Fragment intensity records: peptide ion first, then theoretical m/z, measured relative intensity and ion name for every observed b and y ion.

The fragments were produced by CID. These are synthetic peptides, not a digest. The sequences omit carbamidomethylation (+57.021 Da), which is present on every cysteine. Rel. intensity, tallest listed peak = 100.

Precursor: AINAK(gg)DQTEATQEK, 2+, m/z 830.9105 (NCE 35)
(276.155, 4) (y2), (299.171, 9) (b3), (370.208, 8) (b4), (403.698, 1) (y7++), (404.214, 16) (y3),
(428.220, 14) (b7++), (467.727, 3) (y8++), (505.262, 47) (y4), (525.241, 1) (y9++), (543.265, 7) (b9++),
(576.299, 60) (y5), (578.783, 2) (b10++), (612.346, 25) (b5), (646.310, 25) (y10++), (681.828, 33) (y11++),
(705.341, 23) (y6), (727.373, 33) (b6), (738.850, 98) (y12++), (757.858, 8) (b13++), (795.392, 9) (y13++),
(806.389, 46) (y7), (855.432, 18) (b7), (934.448, 20) (y8), (956.480, 15) (b8), (1049.475, 100) (y9),
(1085.522, 19) (b9), (1156.559, 25) (b10), (1257.607, 16) (b11), (1291.612, 30) (y10), (1362.650, 22) (y11),
(1385.666, 12) (b12), (1476.693, 6) (y12), (1514.708, 7) (b13)

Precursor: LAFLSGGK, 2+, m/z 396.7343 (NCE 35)
(185.128, 32) (b2), (261.156, 3) (y3), (304.674, 7) (y6++), (332.197, 6) (b3), (348.188, 9) (y4),
(445.281, 4) (b4), (461.272, 12) (y5), (532.313, 1) (b5), (608.340, 100) (y6), (679.377, 9) (y7)

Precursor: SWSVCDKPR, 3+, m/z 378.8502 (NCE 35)
(274.119, 18) (b2), (338.166, 1) (y5++), (387.700, 2) (y6++), (431.216, 100) (y7++), (524.256, 4) (y8++)

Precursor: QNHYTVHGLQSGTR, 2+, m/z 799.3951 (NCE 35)
(525.759, 12) (b9++), (548.279, 12) (y5), (678.344, 100) (y12++), (718.384, 75) (y7), (735.366, 12) (y13++),
(743.347, 25) (b6), (855.443, 100) (y8), (880.406, 12) (b7), (954.512, 25) (y9), (1055.559, 62) (y10),
(1218.623, 38) (y11)

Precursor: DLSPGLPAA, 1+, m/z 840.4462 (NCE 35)
(258.145, 8) (y3), (371.229, 1) (y4), (470.225, 2) (b5), (525.303, 100) (y6), (583.309, 92) (b6),
(612.335, 18) (y7), (680.361, 2) (b7), (751.398, 13) (b8)